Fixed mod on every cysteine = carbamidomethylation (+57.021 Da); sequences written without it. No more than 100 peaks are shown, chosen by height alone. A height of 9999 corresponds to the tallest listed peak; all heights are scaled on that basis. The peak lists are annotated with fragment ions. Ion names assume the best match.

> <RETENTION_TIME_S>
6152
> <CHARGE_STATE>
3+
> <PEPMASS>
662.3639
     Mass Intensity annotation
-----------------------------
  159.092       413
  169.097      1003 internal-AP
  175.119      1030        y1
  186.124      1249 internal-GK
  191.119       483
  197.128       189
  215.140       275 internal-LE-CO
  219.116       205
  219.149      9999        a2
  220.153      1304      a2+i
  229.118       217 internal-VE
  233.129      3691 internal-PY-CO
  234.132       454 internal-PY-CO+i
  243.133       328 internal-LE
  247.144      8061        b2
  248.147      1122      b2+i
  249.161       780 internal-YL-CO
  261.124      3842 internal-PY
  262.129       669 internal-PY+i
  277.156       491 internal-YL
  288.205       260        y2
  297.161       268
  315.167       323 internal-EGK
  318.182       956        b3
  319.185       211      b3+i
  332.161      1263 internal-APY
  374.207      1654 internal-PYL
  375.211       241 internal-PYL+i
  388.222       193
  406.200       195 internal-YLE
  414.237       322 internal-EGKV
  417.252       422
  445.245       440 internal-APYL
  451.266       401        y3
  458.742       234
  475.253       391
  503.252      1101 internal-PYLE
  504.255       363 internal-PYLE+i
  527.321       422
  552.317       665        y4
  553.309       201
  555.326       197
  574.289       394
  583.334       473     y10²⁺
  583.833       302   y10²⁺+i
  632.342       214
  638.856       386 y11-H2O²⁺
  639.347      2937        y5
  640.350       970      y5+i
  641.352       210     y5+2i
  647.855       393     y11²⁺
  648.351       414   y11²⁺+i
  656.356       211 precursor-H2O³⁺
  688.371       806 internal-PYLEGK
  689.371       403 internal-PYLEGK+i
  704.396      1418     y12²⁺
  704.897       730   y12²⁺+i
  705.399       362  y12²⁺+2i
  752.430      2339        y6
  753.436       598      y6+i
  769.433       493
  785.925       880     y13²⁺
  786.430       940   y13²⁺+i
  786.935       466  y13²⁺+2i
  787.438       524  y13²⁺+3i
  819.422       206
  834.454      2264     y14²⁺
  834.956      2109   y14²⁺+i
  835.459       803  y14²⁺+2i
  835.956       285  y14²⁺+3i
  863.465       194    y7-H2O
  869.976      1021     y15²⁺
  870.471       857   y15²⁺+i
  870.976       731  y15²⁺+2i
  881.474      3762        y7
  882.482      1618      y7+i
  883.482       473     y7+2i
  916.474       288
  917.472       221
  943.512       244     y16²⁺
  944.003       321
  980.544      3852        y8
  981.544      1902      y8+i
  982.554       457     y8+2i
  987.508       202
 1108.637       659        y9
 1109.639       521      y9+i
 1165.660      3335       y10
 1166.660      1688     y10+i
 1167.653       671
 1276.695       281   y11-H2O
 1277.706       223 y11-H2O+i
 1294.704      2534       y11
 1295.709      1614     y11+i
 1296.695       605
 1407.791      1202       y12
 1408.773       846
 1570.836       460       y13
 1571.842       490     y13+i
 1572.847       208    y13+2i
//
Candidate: VFAPYLEGKVEISTYLR
P(correct): 99%
Calculated monoisotopic mass: 1984.0670 Da | Error: +1.5 ppm | Backbone bonds with an ion: 16 of 16 | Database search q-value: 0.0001 | Measured neutral mass: 1984.070 Da

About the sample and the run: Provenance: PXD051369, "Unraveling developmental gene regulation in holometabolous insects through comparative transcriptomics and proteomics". The sample material stems from Bombyx mori. Conditions of this sample: material: whole animal; time: egg, freshly laid (white); stage: egg. The proteins had been digested by trypsin. Note that the data were acquired on Orbitrap Exploris 480 with HCD fragmentation.